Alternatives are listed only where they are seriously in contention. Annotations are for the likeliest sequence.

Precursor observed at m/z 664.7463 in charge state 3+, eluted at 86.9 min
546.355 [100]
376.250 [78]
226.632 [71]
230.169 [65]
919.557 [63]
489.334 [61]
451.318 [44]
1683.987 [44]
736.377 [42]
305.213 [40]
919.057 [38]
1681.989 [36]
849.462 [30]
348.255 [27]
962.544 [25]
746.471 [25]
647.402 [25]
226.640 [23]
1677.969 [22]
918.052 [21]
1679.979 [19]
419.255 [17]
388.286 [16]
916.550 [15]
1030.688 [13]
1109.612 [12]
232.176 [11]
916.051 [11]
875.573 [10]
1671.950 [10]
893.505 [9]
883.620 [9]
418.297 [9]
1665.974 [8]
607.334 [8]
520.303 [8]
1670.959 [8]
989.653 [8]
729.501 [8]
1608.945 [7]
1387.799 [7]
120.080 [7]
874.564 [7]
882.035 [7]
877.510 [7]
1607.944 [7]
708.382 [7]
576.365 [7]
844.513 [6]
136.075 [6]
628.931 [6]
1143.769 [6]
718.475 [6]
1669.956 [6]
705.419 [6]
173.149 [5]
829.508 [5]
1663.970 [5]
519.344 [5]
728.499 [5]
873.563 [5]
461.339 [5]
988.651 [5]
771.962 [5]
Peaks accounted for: 451.32: y1 +K[+304.2071]; 883.62: y2 +K[+304.2071]; 1030.69: y3 +F; 1143.77: y4 +L; 628.93: y5^2+ +L; 419.26: b1 +[+304.2071]-N; 520.30: b2 +T; 607.33: b3 +S; 736.38: b4 +E; 849.46: b5 +L; 962.54: b6 +L; 1109.61: b7 +F; 708.38: a4; 120.08: Imm-F; 305.21: whole tag
Interpretation: [+304.2071]-NTSELLFK[+304.2071]K[+304.2071] - secure
Modified residues: a TMTpro tag on the N-terminus, a TMTpro tag on K8 and a TMTpro tag on K9
Formula: C73[13C]21H157N15[15N]6O24
Error: -3.3 ppm
Bond coverage: 8 of 8
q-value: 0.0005
Source protein: Oxidoreductase NAD-binding domain-containing protein 1 (Oxnad1, Q8VE38)
Protein positions: 217-225
Species: Mus musculus
Order taken from the database: none

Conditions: The material is from Mus musculus. The study examines how protein solubility changes in mouse soleus muscle during aging, profiling soluble and insoluble (insolubilome) protein fractions. Samples were multiplexed with 18-plex TMT, so each run holds a mix of conditions; the runs are basic pH reverse phase fractions of one TMT mix. Sample conditions: run type: fraction series; material: soleus muscle; fraction: 30. Digestion: trypsin. Instrument = Orbitrap Exploris 480; fragmentation = HCD.